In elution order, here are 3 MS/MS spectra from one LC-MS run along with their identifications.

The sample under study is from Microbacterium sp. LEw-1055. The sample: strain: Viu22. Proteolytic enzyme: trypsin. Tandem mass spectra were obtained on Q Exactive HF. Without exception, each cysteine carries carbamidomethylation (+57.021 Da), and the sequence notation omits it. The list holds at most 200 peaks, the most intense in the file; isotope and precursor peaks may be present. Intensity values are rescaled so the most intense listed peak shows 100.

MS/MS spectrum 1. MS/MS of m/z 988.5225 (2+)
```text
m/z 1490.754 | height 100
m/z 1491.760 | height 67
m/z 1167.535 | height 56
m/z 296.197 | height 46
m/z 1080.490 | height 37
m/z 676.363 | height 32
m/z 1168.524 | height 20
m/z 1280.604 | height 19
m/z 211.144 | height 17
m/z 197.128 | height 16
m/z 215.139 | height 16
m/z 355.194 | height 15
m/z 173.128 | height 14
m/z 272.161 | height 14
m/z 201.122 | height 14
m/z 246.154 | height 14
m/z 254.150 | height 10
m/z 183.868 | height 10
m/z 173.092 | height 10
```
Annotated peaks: {"1490.754": "y14", "1491.760": "y14 M+1", "1167.535": "y11", "296.197": "b3-H2O", "1080.490": "y10", "676.363": "y6", "1280.604": "y12", "211.144": "internal-PL", "197.128": "b2-H2O", "215.139": "b2", "173.128": "internal-TV-CO", "272.161": "internal-TVA", "201.122": "internal-TV", "246.154": "y2", "254.150": "internal-TVA-H2O", "173.092": "internal-AT"}
Candidates:
* ITVATPLLSSAMDTVTEAR, probability 0.90
Mods: none | Explained intensity: 92%

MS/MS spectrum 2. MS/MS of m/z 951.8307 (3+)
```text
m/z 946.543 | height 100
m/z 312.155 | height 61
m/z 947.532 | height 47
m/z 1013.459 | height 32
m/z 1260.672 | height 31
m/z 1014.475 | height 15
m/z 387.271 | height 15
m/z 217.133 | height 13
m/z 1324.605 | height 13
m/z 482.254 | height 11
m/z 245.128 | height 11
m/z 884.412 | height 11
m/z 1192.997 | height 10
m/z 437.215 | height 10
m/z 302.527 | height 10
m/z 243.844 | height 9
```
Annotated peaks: {"946.543": "y8", "312.155": "internal-PVD", "1013.459": "b10", "1260.672": "y12", "387.271": "y3", "217.133": "internal-PF-CO", "1324.605": "b13", "482.254": "internal-PVDIG", "245.128": "internal-PF", "884.412": "b9", "437.215": "b4"}
Candidates:
* DALHAGYGVEPVDIGVGGSIPFISDLVR, probability 0.90
Mods: none | Explained intensity: 77%

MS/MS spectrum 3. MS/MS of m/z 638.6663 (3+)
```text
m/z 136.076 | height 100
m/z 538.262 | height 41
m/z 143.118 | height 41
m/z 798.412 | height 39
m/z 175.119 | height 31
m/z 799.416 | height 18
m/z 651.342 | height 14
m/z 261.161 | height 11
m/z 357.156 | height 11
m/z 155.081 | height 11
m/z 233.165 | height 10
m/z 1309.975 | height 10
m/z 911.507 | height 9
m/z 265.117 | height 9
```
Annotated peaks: {"136.076": "Y immonium", "538.262": "y4", "143.118": "a2", "798.412": "y6", "175.119": "y1", "799.416": "y6 M+1", "651.342": "y5", "261.161": "internal-LF", "357.156": "internal-APGM", "155.081": "internal-PG", "233.165": "internal-LF-CO", "911.507": "y7"}
Candidates:
* GIYEAPGMALLFIAYER, probability 0.90
Mods: none | Explained intensity: 95%